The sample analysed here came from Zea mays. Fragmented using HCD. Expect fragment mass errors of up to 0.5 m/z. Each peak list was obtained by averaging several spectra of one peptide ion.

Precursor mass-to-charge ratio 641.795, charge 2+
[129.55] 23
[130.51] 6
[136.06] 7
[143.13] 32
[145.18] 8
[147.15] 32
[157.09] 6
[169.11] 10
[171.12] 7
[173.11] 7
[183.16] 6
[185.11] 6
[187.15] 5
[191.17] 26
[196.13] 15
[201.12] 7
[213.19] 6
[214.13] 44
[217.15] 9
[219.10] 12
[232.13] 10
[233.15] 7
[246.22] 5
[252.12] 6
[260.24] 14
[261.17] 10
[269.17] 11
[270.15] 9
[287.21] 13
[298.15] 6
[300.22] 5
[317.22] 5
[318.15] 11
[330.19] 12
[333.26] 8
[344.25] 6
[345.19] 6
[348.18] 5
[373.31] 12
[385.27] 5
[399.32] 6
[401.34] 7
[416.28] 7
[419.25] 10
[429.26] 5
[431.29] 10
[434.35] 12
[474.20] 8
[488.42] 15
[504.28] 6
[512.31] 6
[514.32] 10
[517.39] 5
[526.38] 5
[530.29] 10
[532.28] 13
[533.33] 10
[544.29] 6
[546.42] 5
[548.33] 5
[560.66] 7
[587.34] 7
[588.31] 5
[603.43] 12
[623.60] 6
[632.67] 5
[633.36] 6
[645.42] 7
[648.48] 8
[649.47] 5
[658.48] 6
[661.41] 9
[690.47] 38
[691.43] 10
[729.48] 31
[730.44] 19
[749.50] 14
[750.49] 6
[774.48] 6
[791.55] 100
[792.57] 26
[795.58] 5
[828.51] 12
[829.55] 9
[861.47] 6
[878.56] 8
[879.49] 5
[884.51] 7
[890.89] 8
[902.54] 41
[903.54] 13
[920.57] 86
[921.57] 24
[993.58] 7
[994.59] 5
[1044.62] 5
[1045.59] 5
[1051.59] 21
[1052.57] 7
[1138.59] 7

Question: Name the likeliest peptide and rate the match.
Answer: GSSMETSDDLIK (almost certain, 99%)

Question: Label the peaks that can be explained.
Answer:
| m/z | ion |
|---|---|
| 145.18 | b2 |
| 147.15 | y1 |
| 214.13 | b3-H2O |
| 232.13 | b3 |
| 260.24 | y2 |
| 373.31 | y3 |
| 474.20 | b5-H2O |
| 488.42 | y4 |
| 526.38 | y9 2+ |
| 603.43 | y5 |
| 690.47 | y6 |
| 691.43 | y6 isotope |
| 774.48 | y7-NH3 |
| 791.55 | y7 |
| 792.57 | y7 isotope |
| 920.57 | y8 |
| 921.57 | y8 isotope |
| 1051.59 | y9 |
| 1052.57 | y9 isotope |
| 1138.59 | y10 |

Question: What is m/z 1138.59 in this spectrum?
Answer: For m/z 1138.59, the assignment is y10: the last 10 residues (SMETSDDLIK), charge 1+.

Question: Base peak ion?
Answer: mz=791.55; ion=y7; description=the last 7 residues (TSDDLIK), charge 1+

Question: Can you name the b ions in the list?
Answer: b2 and b3.